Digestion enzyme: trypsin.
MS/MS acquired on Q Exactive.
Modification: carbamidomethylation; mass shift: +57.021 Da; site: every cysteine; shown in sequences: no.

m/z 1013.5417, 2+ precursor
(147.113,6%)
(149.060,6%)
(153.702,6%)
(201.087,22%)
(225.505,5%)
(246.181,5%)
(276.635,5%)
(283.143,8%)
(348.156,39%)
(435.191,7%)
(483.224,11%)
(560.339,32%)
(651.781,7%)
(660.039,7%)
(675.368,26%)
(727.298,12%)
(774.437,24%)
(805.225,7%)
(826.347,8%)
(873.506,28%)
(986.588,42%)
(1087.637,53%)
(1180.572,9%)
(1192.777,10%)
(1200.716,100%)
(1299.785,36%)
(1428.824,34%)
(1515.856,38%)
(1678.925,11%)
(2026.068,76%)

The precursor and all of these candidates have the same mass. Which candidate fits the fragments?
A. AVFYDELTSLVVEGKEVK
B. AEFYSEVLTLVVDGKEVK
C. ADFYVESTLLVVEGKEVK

AEFYSEVLTLVVDGKEVK (B).

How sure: very strong, 99%
Peak labels: 147.113 (y1) | 246.181 (y2) | 560.339 (y5) | 675.368 (y6) | 774.437 (y7) | 873.506 (y8) | 986.588 (y9) | 1087.637 (y10) | 1200.716 (y11) | 1299.785 (y12) | 1428.824 (y13) | 1515.856 (y14) | 1678.925 (y15) | 201.087 (b2) | 348.156 (b3) | 727.298 (b6) | 2026.068 (precursor)